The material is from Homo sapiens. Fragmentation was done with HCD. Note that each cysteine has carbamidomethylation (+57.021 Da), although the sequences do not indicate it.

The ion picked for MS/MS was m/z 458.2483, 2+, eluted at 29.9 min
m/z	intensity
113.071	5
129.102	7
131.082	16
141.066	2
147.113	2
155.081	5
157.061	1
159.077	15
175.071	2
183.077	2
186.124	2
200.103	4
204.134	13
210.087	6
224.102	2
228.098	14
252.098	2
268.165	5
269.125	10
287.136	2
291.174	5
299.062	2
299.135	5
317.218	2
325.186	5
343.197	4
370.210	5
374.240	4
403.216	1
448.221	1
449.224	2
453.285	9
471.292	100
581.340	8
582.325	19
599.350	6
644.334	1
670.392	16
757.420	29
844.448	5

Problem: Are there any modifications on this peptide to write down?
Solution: None to report.

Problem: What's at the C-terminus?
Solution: The residue is lysine (K).

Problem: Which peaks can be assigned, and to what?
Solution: 147.113 (y1 +K) | 204.134 (y2 +G) | 317.218 (y3 +L) | 374.240 (y4 +G) | 471.292 (y5 +P) | 599.350 (y6 +Q) | 670.392 (y7 +A) | 757.420 (y8 +S) | 844.448 (y9 +S) | 159.077 (b2 +AS) | 129.102 (y1-18) | 186.124 (y2-18) | 582.325 (y6-17) | 370.210 (y8-18(2+)) | 141.066 (b2-18) | 228.098 (b3-18) | 299.135 (b4-18) | 131.082 (a2) | 155.081 (int PG) | 157.061 (int SS-18) | 175.071 (int SS) | 200.103 (int AQ) | 268.165 (int PGL) | 269.125 (int SAQ-18) | 287.136 (int SAQ) | 325.186 (int PGLG)

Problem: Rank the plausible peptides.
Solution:
* ASSAQPGLGK	near certain, 99%

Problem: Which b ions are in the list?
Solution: b2.

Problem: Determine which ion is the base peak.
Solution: At m/z 471.292 the ion is y5, which denotes the last 5 residues (PGLGK), charge 1+.